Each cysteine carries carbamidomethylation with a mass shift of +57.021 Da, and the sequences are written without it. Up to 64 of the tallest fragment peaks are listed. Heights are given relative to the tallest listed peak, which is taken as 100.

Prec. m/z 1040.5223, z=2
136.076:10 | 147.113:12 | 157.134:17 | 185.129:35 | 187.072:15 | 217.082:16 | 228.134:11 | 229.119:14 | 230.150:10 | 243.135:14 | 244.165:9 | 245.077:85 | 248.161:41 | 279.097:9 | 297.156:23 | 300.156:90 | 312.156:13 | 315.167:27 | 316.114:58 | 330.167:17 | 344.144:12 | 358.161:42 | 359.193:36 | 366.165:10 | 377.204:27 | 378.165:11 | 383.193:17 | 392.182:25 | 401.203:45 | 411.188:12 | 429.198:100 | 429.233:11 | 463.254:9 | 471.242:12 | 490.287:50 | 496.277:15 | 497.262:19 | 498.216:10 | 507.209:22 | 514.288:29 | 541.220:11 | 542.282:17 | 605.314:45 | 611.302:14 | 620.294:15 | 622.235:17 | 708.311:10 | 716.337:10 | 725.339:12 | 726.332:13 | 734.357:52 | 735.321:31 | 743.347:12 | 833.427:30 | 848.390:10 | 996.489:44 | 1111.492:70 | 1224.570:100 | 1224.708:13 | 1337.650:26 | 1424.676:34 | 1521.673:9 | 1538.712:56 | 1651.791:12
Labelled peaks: 147.113 (y1 +K), 248.161 (y2 +T), 377.204 (y3 +Q[+0.9840]), 490.287 (y4 +I), 605.314 (y5 +D), 734.357 (y6 +E), 833.427 (y7 +V), 996.489 (y8 +Y), 185.129 (b2 +LA), 300.156 (b3 +D), 429.198 (b4 +E), 542.282 (b5 +I), 230.150 (y2-H2O), 359.193 (y3-H2O), 411.188 (b4-H2O), 726.332 (b7-NH3), 157.134 (a2), 401.203 (a4), 514.288 (a5), 297.156 (internal INS-H2O), 315.167 (internal INS), 316.114 (internal ADE), 344.144 (internal VED), 358.161 (internal DEI), 378.165 (internal DYV), 392.182 (internal IDY), 429.233 (internal SIID), 507.209 (internal DYVE), 136.076 (immonium Y)
Call: LADEINSIIDYVEDIQ[+0.9840]TK - 0.99
Mods: deamidation on Q16
Molecular formula: C91H146N20O35
Calculated monoisotopic mass: 2079.0259 Da
Error: +2.0 ppm
Share of listed intensity explained: 56%
Cleavages seen: 12 of 17
Taxon: Homo sapiens
Precursor neutral mass: 2079.030 Da

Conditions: Taxonomy: Homo sapiens. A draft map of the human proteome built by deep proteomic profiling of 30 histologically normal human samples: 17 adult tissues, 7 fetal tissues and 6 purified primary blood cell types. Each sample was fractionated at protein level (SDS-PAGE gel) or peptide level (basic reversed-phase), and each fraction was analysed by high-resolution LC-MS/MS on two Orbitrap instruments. Digested with trypsin. The peptide ions were fragmented by HCD.